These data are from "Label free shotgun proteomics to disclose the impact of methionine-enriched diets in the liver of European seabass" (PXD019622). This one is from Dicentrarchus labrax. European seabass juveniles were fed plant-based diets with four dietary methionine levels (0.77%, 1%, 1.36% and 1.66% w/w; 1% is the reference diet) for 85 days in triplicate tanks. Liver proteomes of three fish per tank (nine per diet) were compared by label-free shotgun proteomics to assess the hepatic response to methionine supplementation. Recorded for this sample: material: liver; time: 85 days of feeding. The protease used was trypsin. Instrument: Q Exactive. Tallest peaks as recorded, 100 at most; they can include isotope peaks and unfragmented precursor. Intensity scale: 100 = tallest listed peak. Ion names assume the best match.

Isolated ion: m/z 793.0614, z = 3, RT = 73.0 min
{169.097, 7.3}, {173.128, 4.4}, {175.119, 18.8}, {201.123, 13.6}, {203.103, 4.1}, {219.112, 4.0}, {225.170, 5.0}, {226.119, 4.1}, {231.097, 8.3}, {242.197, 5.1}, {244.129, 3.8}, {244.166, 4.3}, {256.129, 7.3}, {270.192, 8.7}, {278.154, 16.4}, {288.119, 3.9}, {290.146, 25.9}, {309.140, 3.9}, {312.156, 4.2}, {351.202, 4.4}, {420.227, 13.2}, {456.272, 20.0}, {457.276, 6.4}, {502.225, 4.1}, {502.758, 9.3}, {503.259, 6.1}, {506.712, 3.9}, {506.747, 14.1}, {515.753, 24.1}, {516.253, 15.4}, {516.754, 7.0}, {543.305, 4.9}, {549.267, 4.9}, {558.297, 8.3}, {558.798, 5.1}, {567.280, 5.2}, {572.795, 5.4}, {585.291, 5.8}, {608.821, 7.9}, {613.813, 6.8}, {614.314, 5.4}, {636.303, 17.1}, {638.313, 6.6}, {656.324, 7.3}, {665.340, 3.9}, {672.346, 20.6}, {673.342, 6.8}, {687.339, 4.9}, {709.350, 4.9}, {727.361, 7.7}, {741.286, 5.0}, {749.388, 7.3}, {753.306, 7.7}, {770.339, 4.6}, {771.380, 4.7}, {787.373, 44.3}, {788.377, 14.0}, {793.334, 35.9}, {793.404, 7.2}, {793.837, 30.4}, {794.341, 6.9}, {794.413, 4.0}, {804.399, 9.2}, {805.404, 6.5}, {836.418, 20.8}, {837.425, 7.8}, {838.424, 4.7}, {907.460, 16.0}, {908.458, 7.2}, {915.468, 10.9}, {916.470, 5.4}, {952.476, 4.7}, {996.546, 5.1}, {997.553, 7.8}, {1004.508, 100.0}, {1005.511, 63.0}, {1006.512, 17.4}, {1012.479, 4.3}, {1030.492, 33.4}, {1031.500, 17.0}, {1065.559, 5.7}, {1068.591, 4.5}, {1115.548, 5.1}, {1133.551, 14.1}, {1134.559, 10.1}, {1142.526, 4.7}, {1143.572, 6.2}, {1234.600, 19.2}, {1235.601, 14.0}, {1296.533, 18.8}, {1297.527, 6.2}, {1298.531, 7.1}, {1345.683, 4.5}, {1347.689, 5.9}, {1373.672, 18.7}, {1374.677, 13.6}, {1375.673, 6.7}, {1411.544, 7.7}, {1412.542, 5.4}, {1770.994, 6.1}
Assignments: 278.154 = y(2) +MK, 420.227 = y(4) +AA, 549.267 = y(5) +E, 636.303 = y(6) +S, 749.388 = y(7) +L, 836.418 = y(8) +S, 907.460 = y(9) +A, 1004.508 = y(10) +P, 502.758 = y(10)++, 1133.551 = y(11) +E, 567.280 = y(11)++, 1234.600 = y(12) +T, 1347.689 = y(13) +I, 270.192 = b(2) +RI, 456.272 = b(3) +W, 543.305 = b(4) +S, 672.346 = b(5) +E, 787.373 = b(6) +D, 915.468 = b(7) +K, 1030.492 = b(8) +D, 515.753 = b(8)++, 1143.572 = b(9) +I, 1373.672 = b(11) +TE, 687.339 = b(11)++, 771.380 = b(13)++ +PA, 1115.548 = y(11)-H2O, 665.340 = y(13)-H2O++, 770.339 = b(6)-NH3, 1012.479 = b(8)-H2O, 506.747 = b(8)-H2O++, 613.813 = b(10)-H2O++, 242.197 = a(2), 1345.683 = a(11), 169.097 = internal PA, 173.128 = internal SL-CO, 201.123 = internal SL, 203.103 = internal TE-CO, 231.097 = internal TE, 244.129 = internal DK, 256.129 = internal PAS, 288.119 = internal SEA, 585.291 = internal PASLSE, 457.276 = b(3) isotope, 503.259 = y(10)++ isotope, 516.253 = b(8)++ isotope, 516.754 = b(8)++ 2nd isotope, 614.314 = b(10)-H2O++ isotope, 788.377 = b(6) isotope, 837.425 = y(8) isotope, 838.424 = y(8) 2nd isotope, 908.458 = y(9) isotope, 916.470 = b(7) isotope, 1005.511 = y(10) isotope, 1006.512 = y(10) 2nd isotope, 1031.500 = b(8) isotope, 1134.559 = y(11) isotope, 1235.601 = y(12) isotope, 1374.677 = b(11) isotope, 1375.673 = b(11) 2nd isotope
Top candidate: RIWSEDKDITEPASLSEAAMK
Probability: 99%
Mods: none
Mass error: -0.3 ppm
Backbone bonds with an ion: 17 of 20
From protein: Glutathione S-transferase kappa (LOC127366841, A0A8C4DIA0)
Location: 126-146
Taxon: Dicentrarchus labrax
Precursor neutral mass: 2376.162 Da
Order not fixed by the main ion series: R1-I2, M20-K21